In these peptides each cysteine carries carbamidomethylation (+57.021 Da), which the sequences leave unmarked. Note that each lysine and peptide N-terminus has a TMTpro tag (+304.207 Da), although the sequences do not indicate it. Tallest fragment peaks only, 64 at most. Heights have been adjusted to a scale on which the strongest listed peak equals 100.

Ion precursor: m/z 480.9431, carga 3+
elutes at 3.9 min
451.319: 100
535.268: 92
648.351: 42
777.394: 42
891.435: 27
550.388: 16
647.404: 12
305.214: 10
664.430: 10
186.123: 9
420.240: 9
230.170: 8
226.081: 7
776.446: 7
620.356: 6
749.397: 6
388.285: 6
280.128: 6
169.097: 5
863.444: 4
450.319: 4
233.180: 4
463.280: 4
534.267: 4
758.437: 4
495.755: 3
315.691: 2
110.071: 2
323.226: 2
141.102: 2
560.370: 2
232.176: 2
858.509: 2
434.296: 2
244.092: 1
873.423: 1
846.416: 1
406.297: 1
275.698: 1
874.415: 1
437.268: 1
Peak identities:
451.319	y1 +K
550.388	y2 +V
275.698	y2++
664.430	y3 +N
420.240	b1 +D
535.268	b2 +D
648.351	b3 +L
777.394	b4 +E
891.435	b5 +N
434.296	y1-NH3
647.404	y3-NH3
776.446	y4-NH3
873.423	b5-H2O
874.415	b5-NH3
620.356	a3
749.397	a4
863.444	a5
226.081	internal EN-H2O
244.092	internal EN
305.214	cleaved tag
First choice: DDLENVK - near certain, 99%
Chemical formula: C50[13C]14H107N11[15N]4O21 | Precursor mass error: -2.9 ppm | Bonds covered: 6 of 6 | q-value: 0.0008 | Species: Homo sapiens | Precursor neutral mass: 1439.807 Da | Residues the ladder does not order: none

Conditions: Origin (species): Homo sapiens. The sample was digested using trypsin. These are HCD spectra acquired on Orbitrap Astral.